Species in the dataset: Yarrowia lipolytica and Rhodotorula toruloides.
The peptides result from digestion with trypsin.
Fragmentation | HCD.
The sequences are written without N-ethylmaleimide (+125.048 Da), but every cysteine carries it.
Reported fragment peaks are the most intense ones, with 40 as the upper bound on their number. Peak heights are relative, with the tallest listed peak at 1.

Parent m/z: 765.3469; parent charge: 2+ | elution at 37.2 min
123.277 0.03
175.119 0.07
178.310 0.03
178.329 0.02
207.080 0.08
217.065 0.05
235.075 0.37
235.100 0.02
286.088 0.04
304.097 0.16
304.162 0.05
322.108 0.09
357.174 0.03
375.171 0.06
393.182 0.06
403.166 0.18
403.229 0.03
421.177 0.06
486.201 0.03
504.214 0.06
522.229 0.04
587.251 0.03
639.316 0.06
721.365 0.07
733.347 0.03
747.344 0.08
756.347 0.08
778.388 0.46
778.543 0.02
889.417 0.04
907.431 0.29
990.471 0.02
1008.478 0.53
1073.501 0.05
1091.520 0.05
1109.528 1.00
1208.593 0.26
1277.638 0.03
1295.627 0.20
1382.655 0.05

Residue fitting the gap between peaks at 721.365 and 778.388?
The peaks are 57.023 apart, matching glycine (G) with residue mass 57.021.

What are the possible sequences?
{"M[Oxidation]SSVTTEGGNFVER": "99%"}

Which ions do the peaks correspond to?
175.119 [y1]; 207.080 [a2]; 217.065 [b2-H2O]; 235.075 [b2]; 304.097 [b3-H2O]; 304.162 [y2]; 322.108 [b3]; 393.182 [a4]; 403.166 [b4-H2O]; 403.229 [y3]; 421.177 [b4]; 504.214 [b5-H2O]; 522.229 [b5]; 639.316 [y12-H2O²⁺]; 721.365 [y6]; 733.347 [precursor-CH4SO²⁺]; 756.347 [precursor-H2O²⁺]; 778.388 [y7]; 889.417 [y8-H2O]; 907.431 [y8]; 990.471 [y9-H2O]; 1008.478 [y9]; 1091.520 [y10-H2O]; 1109.528 [y10]; 1208.593 [y11]; 1295.627 [y12]; 1382.655 [y13]

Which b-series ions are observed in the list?
b2, b3, b4 and b5.

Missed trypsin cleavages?
No, none.

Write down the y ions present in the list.
y1, y2, y3, y6, y7, y8, y9, y10, y11, y12 and y13.

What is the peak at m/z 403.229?
Peak m/z 403.229 -> y3: the last 3 residues (VER), charge 1+.